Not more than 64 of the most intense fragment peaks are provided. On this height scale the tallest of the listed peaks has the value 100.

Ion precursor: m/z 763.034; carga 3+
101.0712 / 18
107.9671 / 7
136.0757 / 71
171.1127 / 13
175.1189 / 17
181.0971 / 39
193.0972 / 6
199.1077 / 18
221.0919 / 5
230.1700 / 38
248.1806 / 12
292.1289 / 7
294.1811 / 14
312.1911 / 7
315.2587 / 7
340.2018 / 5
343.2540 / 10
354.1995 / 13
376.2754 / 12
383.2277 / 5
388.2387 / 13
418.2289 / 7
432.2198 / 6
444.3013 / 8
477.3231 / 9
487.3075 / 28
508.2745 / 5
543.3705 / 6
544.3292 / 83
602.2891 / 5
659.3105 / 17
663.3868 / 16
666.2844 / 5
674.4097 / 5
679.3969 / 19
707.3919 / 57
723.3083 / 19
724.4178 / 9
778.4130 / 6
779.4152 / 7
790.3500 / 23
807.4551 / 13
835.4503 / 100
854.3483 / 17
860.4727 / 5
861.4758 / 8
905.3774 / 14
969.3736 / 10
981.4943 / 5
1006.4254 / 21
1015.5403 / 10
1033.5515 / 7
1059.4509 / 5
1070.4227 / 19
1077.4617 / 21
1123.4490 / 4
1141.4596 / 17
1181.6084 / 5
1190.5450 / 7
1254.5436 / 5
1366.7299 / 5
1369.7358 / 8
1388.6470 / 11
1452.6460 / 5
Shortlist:
1. [+229.1629]-SAVGYQPTLATDMGSM[+15.9949]QER | very strong
Mods: a TMT 6/10/11-plex tag on the N-terminus and oxidation on M16 | Calculated monoisotopic mass: 2286.0823 Da | Bond coverage: 14 of 18 | Order taken from the database: S1-A2, P7-T8, S15-M16, Q17-E18
Annotated peaks: 835.4503 b(6), 544.3292 b(4), 136.0757 Imm-Y, 707.3919 b(5), 181.0971 internal-PT-18, 230.1700 intact tag, 487.3075 b(3), 790.3500 y(7)-64, 1006.4254 y(9)-64, 1077.4617 y(10)-64, 1070.4227 y(9), 723.3083 y(6), 679.3969 a(5), 101.0712 Imm-Q, 199.1077 internal-PT, 175.1189 y(1), 854.3483 y(7), 1141.4596 y(10), 659.3105 y(6)-64, 294.1811 internal-PTL-18, 905.3774 y(8)-64, 171.1127 internal-AV, 807.4551 a(6), 388.2387 b(2), 1388.6470 y(13)-64, 969.3736 y(8), 1015.5403 b(8)-18, 292.1289 internal-YQ, 312.1911 internal-PTL, 1033.5515 b(8), 1190.5450 y(11)-64, 193.0972 internal-GY-28, 432.2198 y(3), 666.2844 y(5), 1452.6460 y(13), 1254.5436 y(11), 383.2277 internal-PTLA, 221.0919 internal-GY, 602.2891 y(5)-64, 1123.4490 y(10)-18

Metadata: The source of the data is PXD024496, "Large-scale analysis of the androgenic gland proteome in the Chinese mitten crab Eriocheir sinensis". Material from Eriocheir sinensis was analysed. Conditions of this sample: material: androgenic gland. For digestion, trypsin was used. Recorded with HCD fragmentation (instrument: Q Exactive HF).